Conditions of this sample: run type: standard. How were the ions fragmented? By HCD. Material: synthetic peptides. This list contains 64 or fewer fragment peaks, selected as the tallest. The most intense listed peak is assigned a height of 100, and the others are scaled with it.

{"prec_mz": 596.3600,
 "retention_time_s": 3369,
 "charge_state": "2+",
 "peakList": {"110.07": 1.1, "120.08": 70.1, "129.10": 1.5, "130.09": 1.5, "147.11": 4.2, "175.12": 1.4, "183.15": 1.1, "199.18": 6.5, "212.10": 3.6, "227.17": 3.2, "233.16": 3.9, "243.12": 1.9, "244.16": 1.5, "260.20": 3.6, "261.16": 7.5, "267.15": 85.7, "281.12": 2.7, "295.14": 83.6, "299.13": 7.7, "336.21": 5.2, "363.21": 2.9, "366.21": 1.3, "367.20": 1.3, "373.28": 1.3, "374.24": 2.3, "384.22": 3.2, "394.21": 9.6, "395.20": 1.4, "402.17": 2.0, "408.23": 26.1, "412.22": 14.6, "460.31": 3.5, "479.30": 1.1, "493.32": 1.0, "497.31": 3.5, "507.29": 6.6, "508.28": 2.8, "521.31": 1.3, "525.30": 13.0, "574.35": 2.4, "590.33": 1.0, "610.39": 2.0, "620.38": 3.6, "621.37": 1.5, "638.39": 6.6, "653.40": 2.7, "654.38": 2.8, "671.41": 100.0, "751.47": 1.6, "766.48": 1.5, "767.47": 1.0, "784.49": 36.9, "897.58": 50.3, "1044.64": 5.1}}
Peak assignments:
147.11 y(1)
260.20 y(2)
373.28 y(3)
460.31 y(4)
574.35 y(5)
671.41 y(6)
336.21 y(6)++
784.49 y(7)
897.58 y(8)
1044.64 y(9)
295.14 b(2)
408.23 b(3)
521.31 b(4)
129.10 y(1)-H2O
130.09 y(1)-NH3
653.40 y(6)-H2O
654.38 y(6)-NH3
766.48 y(7)-H2O
767.47 y(7)-NH3
267.15 a(2)
493.32 a(4)
199.18 internal LL-CO
212.10 internal PN
227.17 internal LL
233.16 internal FL-CO
261.16 internal FL
281.12 internal PNS-H2O
299.13 internal PNS
374.24 internal FLL
412.22 internal LPNS
525.30 internal PNSII
120.08 imm(F)
Peptide: FFLLPNSIIK
Estimated confidence: 0.99
Mods: none | Error: -0.7 ppm | Matched intensity: 90% | Bond coverage: 9 of 9 | Order not fixed by the main ion series: none